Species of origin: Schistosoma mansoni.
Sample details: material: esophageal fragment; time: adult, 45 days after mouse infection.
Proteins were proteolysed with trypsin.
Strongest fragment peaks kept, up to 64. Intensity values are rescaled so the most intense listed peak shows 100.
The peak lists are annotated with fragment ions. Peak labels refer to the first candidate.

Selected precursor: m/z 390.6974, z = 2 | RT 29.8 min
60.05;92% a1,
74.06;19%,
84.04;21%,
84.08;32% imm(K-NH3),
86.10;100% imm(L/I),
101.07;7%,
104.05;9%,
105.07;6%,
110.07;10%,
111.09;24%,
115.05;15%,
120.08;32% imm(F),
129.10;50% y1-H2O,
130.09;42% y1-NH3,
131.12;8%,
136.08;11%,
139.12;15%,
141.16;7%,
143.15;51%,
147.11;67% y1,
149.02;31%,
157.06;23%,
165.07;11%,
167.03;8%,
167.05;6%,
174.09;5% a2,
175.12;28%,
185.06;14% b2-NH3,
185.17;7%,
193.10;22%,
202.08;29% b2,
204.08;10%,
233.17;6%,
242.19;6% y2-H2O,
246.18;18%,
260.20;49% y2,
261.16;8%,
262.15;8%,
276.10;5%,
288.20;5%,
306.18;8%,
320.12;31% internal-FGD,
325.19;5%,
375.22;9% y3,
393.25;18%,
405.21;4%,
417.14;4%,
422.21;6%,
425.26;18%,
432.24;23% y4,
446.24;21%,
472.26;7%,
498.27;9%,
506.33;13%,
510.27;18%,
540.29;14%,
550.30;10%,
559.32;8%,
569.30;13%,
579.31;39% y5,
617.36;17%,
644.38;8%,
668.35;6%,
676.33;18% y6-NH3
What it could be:
- SNFGDLK 0.99
Mods: none; Elemental formula: C34H53N9O12; Bond coverage: 5 of 6; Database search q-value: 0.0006; Neutral mass: 779.380 Da; Order not shown by the fragments: S1-N2